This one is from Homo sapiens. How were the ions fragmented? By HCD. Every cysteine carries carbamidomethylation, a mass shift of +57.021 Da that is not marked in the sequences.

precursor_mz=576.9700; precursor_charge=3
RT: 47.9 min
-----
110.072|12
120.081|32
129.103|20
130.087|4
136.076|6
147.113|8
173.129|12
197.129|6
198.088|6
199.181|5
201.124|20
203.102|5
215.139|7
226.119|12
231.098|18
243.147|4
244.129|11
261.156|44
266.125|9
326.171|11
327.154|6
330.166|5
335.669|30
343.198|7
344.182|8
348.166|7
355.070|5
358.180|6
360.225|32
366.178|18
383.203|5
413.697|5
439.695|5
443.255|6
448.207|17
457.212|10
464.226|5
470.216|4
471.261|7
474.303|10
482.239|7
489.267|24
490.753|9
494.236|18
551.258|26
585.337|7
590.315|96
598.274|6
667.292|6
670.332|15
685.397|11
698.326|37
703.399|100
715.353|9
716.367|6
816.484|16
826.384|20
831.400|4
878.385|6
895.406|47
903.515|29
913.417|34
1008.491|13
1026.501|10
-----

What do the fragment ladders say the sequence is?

The neutral mass of the precursor (m/z 576.9700, 3+) is 1727.888 Da.

Start at 19.018 (water plus a proton) and follow the y series from the C-terminus:
y1 147.113: +128.095 = K
y2 261.156: +114.043 = N
y3 360.225: +99.069 = V
y4 489.267: +129.042 = E
y5 590.315: +101.048 = T
y6 703.399: +113.084 = L/I
y7 816.484: +113.085 = L/I
y8 903.515: +87.031 = S
MH+ minus the last y ion: 825.38 = a gap, not read here

b ladder as read from the N-terminus, with a proton (1.007) as the base:
b? 366.178: +365.171 = a gap, not read here
b? 494.236: +128.058 = Q
b? 551.258: +57.022 = G
b? 698.326: +147.068 = F
b? 826.384: +128.058 = Q
b? 913.417: +87.033 = S
b? 1026.501: +113.084 = L/I

Combined: (365.171 Da)QGFQSLLTEVNK. These steps give only the mass of each gap. Leu and Ile weigh the same, so both are written L.

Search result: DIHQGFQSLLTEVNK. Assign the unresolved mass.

365.171 Da is DIH, whose residues add up to 365.170.
The peptide's calculated mass is 1727.884 Da.

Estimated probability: 0.99
Ions assigned: 110.072 immonium H; 120.081 immonium F; 129.103 y_1-H2O+; 130.087 y_1-NH3+; 147.113 y_1+; 197.129 LT-H2O internal; 201.124 a_2+; 203.102 TE-CO internal; 215.139 LT internal; 231.098 TE internal; 243.147 y_2-H2O+; 244.129 y_2-NH3+; 261.156 y_2+; 266.125 HQ internal; 326.171 LTE-H2O internal; 330.166 TEV internal; 343.198 y_3-NH3+; 344.182 LTE internal; 348.166 b_3-H2O+; 360.225 y_3+; 366.178 b_3+; 413.697 b_7++; 443.255 y_8-H2O++; 448.207 b_8-H2O++; 457.212 b_8++; 470.216 HQGF internal; 471.261 y_4-H2O+; 489.267 y_4+; 494.236 b_4+; 551.258 b_5+; 590.315 y_5+; 670.332 a_6+; 698.326 b_6+; 703.399 y_6+; 816.484 y_7+; 826.384 b_7+; 895.406 b_8-H2O+; 903.515 y_8+; 913.417 b_8+; 1008.491 b_9-H2O+; 1026.501 b_9+